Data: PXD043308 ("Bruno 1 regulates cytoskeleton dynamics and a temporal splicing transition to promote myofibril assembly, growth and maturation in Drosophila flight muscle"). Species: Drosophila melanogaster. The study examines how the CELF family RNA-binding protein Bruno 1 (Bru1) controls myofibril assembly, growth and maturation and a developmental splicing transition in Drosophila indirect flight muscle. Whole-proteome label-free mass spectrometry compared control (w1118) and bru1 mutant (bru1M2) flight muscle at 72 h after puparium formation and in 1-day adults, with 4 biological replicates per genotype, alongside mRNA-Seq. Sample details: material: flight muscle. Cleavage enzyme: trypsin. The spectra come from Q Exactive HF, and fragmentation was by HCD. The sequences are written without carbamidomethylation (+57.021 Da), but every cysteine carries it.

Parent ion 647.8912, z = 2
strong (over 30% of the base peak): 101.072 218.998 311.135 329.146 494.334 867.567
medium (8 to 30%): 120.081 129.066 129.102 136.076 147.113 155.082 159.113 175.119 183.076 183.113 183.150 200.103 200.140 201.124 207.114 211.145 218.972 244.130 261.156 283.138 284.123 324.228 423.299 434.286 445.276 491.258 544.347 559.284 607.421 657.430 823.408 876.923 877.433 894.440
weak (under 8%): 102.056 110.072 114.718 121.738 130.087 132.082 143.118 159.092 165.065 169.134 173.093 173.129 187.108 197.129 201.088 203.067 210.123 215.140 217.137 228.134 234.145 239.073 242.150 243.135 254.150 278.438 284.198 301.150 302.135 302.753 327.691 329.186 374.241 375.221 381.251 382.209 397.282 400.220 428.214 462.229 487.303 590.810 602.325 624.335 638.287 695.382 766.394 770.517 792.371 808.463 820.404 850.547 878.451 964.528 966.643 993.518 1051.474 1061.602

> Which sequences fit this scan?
{"EAQVPIIVALNK": "99%"}

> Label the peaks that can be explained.
867.567 [y8] | 311.135 [b3-H2O] | 329.146 [b3] | 101.072 [Q immonium] | 494.334 [internal PIIVA] | 324.228 [internal PII] | 183.076 [b2-H2O] | 129.102 [y1-H2O] | 445.276 [y4] | 607.421 [internal PIIVAL] | 657.430 [y6] | 423.299 [internal VPII] | 147.113 [y1] | 544.347 [y5] | 261.156 [y2] | 434.286 [y8²⁺] | 244.130 [y2-NH3] | 966.643 [y9] | 173.093 [a2] | 130.087 [y1-NH3] | 428.214 [b4] | 374.241 [y3] | 284.198 [internal IVA] | 850.547 [y8-NH3] | 400.220 [a4] | 301.150 [a3] | 201.088 [b2] | 770.517 [y7] | 102.056 [a1] | 397.282 [internal IIVA]

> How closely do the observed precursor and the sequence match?
The calculated m/z comes out at 647.8901, for an error of +1.7 ppm.

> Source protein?
RE37995p (mIF2, Q8MS23), residues 260 to 271.